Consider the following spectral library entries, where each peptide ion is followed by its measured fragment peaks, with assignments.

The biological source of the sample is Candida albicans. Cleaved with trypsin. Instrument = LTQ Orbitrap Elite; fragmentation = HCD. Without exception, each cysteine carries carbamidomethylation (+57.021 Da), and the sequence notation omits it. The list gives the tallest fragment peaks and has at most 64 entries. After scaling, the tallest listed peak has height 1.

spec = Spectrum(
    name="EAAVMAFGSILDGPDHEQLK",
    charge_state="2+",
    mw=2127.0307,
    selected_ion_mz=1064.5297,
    msms=[(1124.69, 1.000), (923.46, 0.885, "y8"), (1497.81, 0.845), (272.13, 0.724, "b3"), (219.08, 0.622), (272.17, 0.618), (332.17, 0.593), (1066.64, 0.443), (129.10, 0.427, "y1-H2O"), (120.08, 0.427, "immonium F"), (1151.58, 0.380, "y10"), (147.11, 0.354, "y1"), (1408.73, 0.351, "y13"), (371.19, 0.337, "b4"), (514.27, 0.331), (175.12, 0.324), (1409.70, 0.318), (200.10, 0.317), (654.36, 0.313, "y5"), (110.07, 0.311, "immonium H"), (1555.75, 0.310), (353.18, 0.291, "b4-H2O"), (1697.90, 0.283), (136.08, 0.272), (1440.77, 0.256), (470.34, 0.256), (325.19, 0.248), (143.08, 0.242), (1038.48, 0.237, "y9"), (243.14, 0.236), (201.09, 0.233, "b2"), (159.09, 0.230), (532.28, 0.221), (226.12, 0.217), (373.19, 0.216, "internal AAVM"), (1596.84, 0.212), (185.17, 0.206), (260.20, 0.205, "y2"), (778.38, 0.204), (431.24, 0.202), (1627.80, 0.199, "y15 iso1"), (1757.82, 0.197), (191.09, 0.181), (242.15, 0.178, "internal AAV"), (1626.80, 0.173, "y15"), (130.09, 0.172, "y1-NH3"), (1597.87, 0.170), (343.20, 0.161, "a4"), (213.16, 0.157), (104.05, 0.156, "immonium M"), (201.12, 0.155), (573.27, 0.154, "b6"), (183.11, 0.152), (1152.57, 0.150), (183.08, 0.144, "b2-H2O"), (173.13, 0.143), (215.14, 0.143), (502.23, 0.142, "b5"), (211.15, 0.141), (1391.69, 0.141, "y13-NH3"), (866.43, 0.141, "y7"), (1327.71, 0.140), (613.34, 0.139), (101.07, 0.137, "immonium Q")]
)
Confidence: 0.99

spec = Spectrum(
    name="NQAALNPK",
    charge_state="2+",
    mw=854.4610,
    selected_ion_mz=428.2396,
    msms=[(196.87, 1.000), (244.17, 0.955, "y2"), (301.15, 0.873), (837.43, 0.729), (254.82, 0.605), (132.08, 0.598), (359.03, 0.578), (542.33, 0.416, "y5"), (138.91, 0.391), (613.37, 0.350, "y6"), (151.08, 0.323), (832.42, 0.309), (358.21, 0.292, "y3"), (226.08, 0.274, "b2-NH3"), (129.10, 0.230, "y1-H2O"), (243.11, 0.206, "b2"), (471.30, 0.202, "y4"), (147.11, 0.185, "y1"), (175.12, 0.172), (110.07, 0.170), (280.09, 0.170), (256.82, 0.163), (198.86, 0.158), (209.06, 0.158), (238.08, 0.152), (226.16, 0.148, "y2-H2O"), (746.37, 0.143), (115.05, 0.141), (834.40, 0.139), (169.10, 0.132), (645.32, 0.129), (167.06, 0.127), (341.18, 0.116, "y3-NH3"), (313.19, 0.106), (188.07, 0.101), (252.10, 0.096), (263.07, 0.089), (831.40, 0.087), (187.15, 0.085), (410.72, 0.085), (101.07, 0.084, "immonium Q"), (184.07, 0.083), (362.21, 0.081), (405.69, 0.081), (235.07, 0.081), (130.09, 0.080, "y1-NH3"), (709.33, 0.079), (228.14, 0.078), (350.15, 0.075), (230.11, 0.065), (195.08, 0.064), (341.02, 0.063), (199.18, 0.063), (149.05, 0.060), (136.08, 0.060), (145.10, 0.060), (142.06, 0.059), (256.17, 0.058, "internal AAL"), (788.39, 0.058), (212.10, 0.057), (524.26, 0.057), (140.90, 0.053), (314.15, 0.053, "b3"), (301.19, 0.053)]
)
Confidence: 0.99

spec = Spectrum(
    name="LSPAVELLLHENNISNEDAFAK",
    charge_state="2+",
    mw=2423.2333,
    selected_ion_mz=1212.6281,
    msms=[(1214.67, 1.000), (1488.68, 0.859, "y13"), (120.08, 0.677, "immonium F"), (365.22, 0.591, "y3"), (436.26, 0.580, "y4"), (510.29, 0.499, "internal PAVEL"), (397.21, 0.450, "internal PAVE"), (1601.74, 0.434, "y14"), (129.10, 0.427, "y1-H2O"), (1112.56, 0.402, "y20(2+)"), (559.31, 0.401), (1351.61, 0.398, "y12"), (710.41, 0.380, "b7"), (169.10, 0.378, "internal PA"), (823.49, 0.376, "b8"), (941.49, 0.375), (147.11, 0.356, "y1"), (881.41, 0.336, "y8"), (136.08, 0.331), (218.15, 0.309, "y2"), (597.33, 0.308, "b6"), (110.07, 0.301, "immonium H"), (268.17, 0.296, "internal PAV"), (1203.65, 0.285), (1352.59, 0.239), (201.12, 0.232, "b2"), (1602.77, 0.229), (229.12, 0.226, "internal VE"), (682.42, 0.221, "a7"), (756.88, 0.221), (1202.69, 0.215, "b11"), (175.12, 0.213), (355.20, 0.211, "internal SPAV"), (1104.56, 0.206), (369.22, 0.204, "b4"), (1625.74, 0.204), (974.47, 0.202), (1204.12, 0.202, "precursor-NH3(2+)"), (1959.91, 0.200), (1160.02, 0.196), (2087.26, 0.190), (1222.57, 0.188, "y11"), (1248.69, 0.188), (171.11, 0.186, "internal AV"), (790.42, 0.182), (942.50, 0.181), (1956.96, 0.180, "y17"), (484.24, 0.180), (623.38, 0.175, "internal PAVELL"), (1827.87, 0.175), (286.18, 0.175), (186.13, 0.171), (887.42, 0.170), (968.64, 0.165), (936.57, 0.163, "b9"), (656.78, 0.162), (180.97, 0.150), (886.44, 0.150), (774.38, 0.146), (439.23, 0.146), (379.54, 0.138), (282.15, 0.135), (240.17, 0.134), (527.00, 0.134)]
)
Confidence: 0.99